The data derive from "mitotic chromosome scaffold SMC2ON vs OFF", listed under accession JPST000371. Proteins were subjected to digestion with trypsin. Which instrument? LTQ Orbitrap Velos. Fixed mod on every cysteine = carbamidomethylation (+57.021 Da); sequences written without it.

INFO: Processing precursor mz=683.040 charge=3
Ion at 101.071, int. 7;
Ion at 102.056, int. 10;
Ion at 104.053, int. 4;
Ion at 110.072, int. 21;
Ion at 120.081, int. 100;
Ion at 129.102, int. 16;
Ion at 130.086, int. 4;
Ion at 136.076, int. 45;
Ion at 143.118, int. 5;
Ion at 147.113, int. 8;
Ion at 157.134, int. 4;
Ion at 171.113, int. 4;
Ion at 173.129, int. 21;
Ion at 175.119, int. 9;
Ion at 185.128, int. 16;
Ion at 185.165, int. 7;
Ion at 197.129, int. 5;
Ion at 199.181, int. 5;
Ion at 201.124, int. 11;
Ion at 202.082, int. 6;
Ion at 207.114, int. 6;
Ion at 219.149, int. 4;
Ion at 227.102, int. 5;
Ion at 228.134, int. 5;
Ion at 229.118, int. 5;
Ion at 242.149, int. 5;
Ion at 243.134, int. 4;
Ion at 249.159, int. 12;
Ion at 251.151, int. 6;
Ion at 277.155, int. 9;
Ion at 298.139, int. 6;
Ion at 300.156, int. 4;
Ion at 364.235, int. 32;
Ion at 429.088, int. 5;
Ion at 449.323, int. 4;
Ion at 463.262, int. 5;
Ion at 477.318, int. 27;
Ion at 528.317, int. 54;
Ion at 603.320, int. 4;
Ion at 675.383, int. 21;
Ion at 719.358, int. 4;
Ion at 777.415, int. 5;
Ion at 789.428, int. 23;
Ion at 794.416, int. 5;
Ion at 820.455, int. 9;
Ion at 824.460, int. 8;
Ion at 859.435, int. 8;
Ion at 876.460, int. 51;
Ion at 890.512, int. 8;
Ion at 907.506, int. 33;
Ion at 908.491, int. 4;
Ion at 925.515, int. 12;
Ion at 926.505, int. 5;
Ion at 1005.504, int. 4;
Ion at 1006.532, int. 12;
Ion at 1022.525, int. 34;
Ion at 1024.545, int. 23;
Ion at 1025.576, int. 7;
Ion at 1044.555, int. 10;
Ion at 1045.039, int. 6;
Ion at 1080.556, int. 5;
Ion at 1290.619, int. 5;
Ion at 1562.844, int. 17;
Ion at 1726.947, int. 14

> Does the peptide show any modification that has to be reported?
Yes, the peptide has a heavy SILAC label on R17.

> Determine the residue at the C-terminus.
Arginine, symbol R.

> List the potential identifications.
LIHIPSYTVFSNFPVFR(+10.01)
Certainty: almost certain
Also possible: none

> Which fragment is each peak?
110.072 = imm H; 120.081 = imm F; 136.076 = imm Y; 173.129 = internal TV-CO; 185.128 = y1; 197.129 = internal PV; 199.181 = a2; 201.124 = internal TV; 202.082 = internal SN; 251.151 = internal IH; 364.235 = b3; 449.323 = a4; 463.262 = b8²⁺; 477.318 = b4; 528.317 = y4; 603.320 = y10-H2O²⁺; 675.383 = y5; 789.428 = y6; 824.460 = b7; 859.435 = y7-NH3; 876.460 = y7; 907.506 = b8-H2O; 925.515 = b8

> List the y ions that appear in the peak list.
y1, y4, y5, y6 and y7.